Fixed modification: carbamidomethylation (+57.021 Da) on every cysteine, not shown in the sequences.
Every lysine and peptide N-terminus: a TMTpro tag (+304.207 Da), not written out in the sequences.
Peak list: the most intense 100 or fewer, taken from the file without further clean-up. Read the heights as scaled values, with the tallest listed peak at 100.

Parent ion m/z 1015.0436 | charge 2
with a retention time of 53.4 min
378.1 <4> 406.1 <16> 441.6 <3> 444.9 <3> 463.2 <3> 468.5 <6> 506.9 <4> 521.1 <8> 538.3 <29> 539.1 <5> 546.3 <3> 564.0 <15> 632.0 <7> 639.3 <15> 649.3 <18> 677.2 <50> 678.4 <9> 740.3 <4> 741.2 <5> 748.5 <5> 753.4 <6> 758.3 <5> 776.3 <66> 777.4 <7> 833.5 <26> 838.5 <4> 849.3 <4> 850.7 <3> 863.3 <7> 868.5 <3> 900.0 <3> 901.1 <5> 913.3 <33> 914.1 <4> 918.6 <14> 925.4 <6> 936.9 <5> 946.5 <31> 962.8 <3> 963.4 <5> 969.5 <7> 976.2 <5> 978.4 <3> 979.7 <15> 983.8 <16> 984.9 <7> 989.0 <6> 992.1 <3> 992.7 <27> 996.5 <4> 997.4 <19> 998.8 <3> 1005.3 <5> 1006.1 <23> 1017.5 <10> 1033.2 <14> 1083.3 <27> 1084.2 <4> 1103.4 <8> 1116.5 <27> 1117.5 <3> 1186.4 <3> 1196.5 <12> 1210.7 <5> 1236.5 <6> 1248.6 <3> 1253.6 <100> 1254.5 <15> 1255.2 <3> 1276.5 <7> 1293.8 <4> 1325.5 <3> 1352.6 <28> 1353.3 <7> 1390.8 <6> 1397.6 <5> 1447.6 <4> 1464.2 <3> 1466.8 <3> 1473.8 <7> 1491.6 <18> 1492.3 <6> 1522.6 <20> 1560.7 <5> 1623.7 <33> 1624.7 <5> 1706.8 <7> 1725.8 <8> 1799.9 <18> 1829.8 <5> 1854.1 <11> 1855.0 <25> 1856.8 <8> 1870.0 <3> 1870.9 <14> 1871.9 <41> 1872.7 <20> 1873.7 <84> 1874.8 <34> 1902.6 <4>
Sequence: TTGLVGLAVCNTPHER - 99%
Molecular formula: C80[13C]7H146N24[15N]2O27S; Error: -1.0 ppm; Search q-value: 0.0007; Order taken from the database: P13-H14
Fragment ions: a(1) 378.1, b(1) 406.1, y(4)-NH3 521.1, y(4) 538.3, b(3)-H2O 546.3, b(3) 564.0, y(5) 639.3, a(4) 649.3, b(4) 677.2, b(4) 13C 678.4, a(5) 748.5, y(6) 753.4, b(5)-H2O 758.3, b(5) 776.3, b(5) 13C 777.4, b(6) 833.5, y(7) 913.3, y(7) 13C 914.1, a(7) 918.6, b(7) 946.5, precursor-H2O^2 1006.1, b(8) 1017.5, y(9) 1083.3, y(9) 13C 1084.2, b(9) 1116.5, b(9) 13C 1117.5, y(10) 1196.5, y(11)-NH3 1236.5, a(10) 1248.6, y(11) 1253.6, y(11) 13C 1254.5, b(10) 1276.5, y(12) 1352.6, b(11) 1390.8, y(13)-H2O 1447.6, b(12)-H2O 1473.8, b(12) 1491.6, y(14) 1522.6, a(13) 1560.7, y(15) 1623.7, y(15) 13C 1624.7, b(14) 1725.8, b(15) 1855.0

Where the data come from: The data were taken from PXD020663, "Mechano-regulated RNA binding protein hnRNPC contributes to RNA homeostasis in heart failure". Organism: Homo sapiens. Peptides were generated by digestion with trypsin. Tandem mass spectra were obtained on Orbitrap Fusion Lumos by means of CID fragmentation. Fragment masses are of low resolution, good to about 0.5 m/z.